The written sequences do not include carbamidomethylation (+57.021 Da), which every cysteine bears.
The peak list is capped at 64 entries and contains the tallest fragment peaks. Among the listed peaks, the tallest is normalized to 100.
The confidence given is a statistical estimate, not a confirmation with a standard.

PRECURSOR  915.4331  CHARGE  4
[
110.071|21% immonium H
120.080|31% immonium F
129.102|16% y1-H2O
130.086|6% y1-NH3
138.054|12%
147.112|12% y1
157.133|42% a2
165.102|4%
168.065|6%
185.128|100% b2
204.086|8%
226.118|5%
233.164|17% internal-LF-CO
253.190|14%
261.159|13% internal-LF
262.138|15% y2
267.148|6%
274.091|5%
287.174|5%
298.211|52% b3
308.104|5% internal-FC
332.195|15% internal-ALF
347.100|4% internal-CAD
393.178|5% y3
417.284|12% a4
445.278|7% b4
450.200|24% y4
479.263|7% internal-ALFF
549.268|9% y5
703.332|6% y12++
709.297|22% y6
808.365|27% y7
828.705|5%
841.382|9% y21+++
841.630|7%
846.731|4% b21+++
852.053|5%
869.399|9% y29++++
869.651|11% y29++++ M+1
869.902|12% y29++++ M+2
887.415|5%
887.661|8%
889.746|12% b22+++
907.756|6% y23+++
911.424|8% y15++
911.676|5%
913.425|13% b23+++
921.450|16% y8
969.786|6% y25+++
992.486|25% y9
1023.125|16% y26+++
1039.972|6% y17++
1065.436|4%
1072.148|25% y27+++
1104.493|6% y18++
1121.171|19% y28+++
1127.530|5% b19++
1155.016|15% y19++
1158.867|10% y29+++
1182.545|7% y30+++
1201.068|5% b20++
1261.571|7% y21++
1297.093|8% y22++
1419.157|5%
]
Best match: IALFFCADKANVTEEQMREFHEAIVCVGMDK (0.99)
PTMs: only the fixed ones | Chemical formula: C159H248N42O49S4 | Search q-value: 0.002 | Species: Equus caballus | Order not fixed by the main ion series: A7-D8, N11-V12, E15-Q16, M17-E19

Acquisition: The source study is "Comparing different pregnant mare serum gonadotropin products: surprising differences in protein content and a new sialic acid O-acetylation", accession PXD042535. Taxonomy: Equus caballus. Sample conditions: material: pregnant mare serum gonadotropin product; product: company A. Protease: trypsin. The data come from Q Exactive.